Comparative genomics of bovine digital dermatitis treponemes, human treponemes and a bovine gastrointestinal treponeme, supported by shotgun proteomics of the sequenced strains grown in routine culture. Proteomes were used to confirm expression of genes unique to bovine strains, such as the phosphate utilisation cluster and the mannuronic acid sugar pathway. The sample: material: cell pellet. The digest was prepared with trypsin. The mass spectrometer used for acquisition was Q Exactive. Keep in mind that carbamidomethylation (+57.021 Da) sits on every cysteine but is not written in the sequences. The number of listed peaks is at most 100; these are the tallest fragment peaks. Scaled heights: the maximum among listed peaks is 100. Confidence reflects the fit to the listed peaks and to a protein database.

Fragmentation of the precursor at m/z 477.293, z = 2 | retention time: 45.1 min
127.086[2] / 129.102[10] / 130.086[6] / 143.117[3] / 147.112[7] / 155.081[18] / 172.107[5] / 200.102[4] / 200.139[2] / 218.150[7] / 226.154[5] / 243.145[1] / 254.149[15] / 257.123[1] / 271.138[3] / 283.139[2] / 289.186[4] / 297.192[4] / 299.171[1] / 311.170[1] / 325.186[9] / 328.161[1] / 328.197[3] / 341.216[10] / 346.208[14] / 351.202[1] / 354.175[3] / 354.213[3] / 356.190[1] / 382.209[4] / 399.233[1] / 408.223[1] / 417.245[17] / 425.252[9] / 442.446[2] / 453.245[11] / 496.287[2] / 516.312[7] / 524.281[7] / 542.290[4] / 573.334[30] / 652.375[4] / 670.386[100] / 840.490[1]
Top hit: LGIPGVAGAAK
How sure: 0.99
Modified residues: none
Protein: Lipoprotein (HMPREF9195_00857, A0AA87NMN1)
Observed mass: 952.571 Da
Stretches of unproven order: G2-I3
Interpreted peaks:
- 127.09: internal-PG-28
- 129.10: y1-18
- 130.09: y1-17
- 143.12: a2
- 147.11: y1
- 155.08: internal-PG
- 200.10: internal-AGA
- 200.14: y2-18
- 218.15: y2
- 254.15: internal-PGV
- 271.14: internal-AGAA
- 289.19: y3
- 299.17: internal-VAGA
- 325.19: internal-GIPG
- 328.20: y4-18
- 346.21: y4
- 382.21: internal-PGVAG
- 417.25: y5
- 453.25: internal-PGVAGA
- 516.31: y6
- 573.33: y7
- 670.39: y8
- 840.49: y10